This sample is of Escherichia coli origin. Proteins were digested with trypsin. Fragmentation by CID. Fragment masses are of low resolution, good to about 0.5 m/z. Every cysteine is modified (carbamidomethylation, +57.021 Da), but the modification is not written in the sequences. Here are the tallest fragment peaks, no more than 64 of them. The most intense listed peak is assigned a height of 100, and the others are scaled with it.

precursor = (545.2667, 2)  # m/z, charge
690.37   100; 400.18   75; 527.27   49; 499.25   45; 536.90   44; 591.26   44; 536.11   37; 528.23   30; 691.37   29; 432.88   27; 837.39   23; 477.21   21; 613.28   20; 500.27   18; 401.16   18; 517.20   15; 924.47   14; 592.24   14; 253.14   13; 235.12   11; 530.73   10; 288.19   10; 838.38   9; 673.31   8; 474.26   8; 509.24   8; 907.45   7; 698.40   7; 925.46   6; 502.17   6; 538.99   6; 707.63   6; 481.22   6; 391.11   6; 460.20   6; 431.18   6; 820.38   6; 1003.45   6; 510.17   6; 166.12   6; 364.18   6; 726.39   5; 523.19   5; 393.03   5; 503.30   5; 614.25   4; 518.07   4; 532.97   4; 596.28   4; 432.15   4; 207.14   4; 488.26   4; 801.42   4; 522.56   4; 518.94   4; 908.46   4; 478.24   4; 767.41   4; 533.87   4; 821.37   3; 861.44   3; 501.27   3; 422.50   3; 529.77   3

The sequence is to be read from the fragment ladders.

Converting the precursor at m/z 545.2667 (2+) to neutral mass gives 1088.519 Da.

Here is the y series, read from the C-terminus and starting from water plus a proton (19.018):
y1 166.12: +147.10 = F
y2 253.14: +87.02 = S
y3 400.18: +147.04 = F
y4 499.25: +99.07 = V
y5 613.28: +114.03 = N
y6 726.39: +113.11 = L/I
Last y ion to MH+: 363.14 = an open gap

From a start of one proton (1.007), the b ions read from the N-terminal end:
b2 235.12: +234.11 = a gap consistent with A + Y, or F + S, or H + P, or M(+15.99) + S
b3 364.18: +129.06 = E
b4 477.21: +113.03 = L/I
b5 591.26: +114.05 = N
b6 690.37: +99.11 = V
b7 837.39: +147.02 = F
b8 924.47: +87.08 = S
Taking water and the last b ion from MH+ leaves 147.05 = F

These singly charged ions give only part of the sequence: [234.11 Da]ELNVFSF. L is written for L/I.

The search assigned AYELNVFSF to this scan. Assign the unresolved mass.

234.11 = AY (calculated 234.100)
Total: 1088.518 Da calculated, 1088.519 Da from the precursor.

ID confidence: almost certain
Matched peaks: y1 at 166.12, a2 at 207.14, b2 at 235.12, y2 at 253.14, b3 at 364.18, y3 at 400.18, y3+i at 401.16, b4 at 477.21, b4+i at 478.24, y4-H2O at 481.22, y4 at 499.25, y4+i at 500.27, parent-H2O^2 at 536.11, b5 at 591.26, b5+i at 592.24, y5-NH3 at 596.28, y5 at 613.28, y5+i at 614.25, b6-NH3 at 673.31, b6 at 690.37, b6+i at 691.37, y6 at 726.39, b7-NH3 at 820.38, b7-NH3+i at 821.37, b7 at 837.39, b8-NH3 at 907.45, b8-NH3+i at 908.46, b8 at 924.47, b8+i at 925.46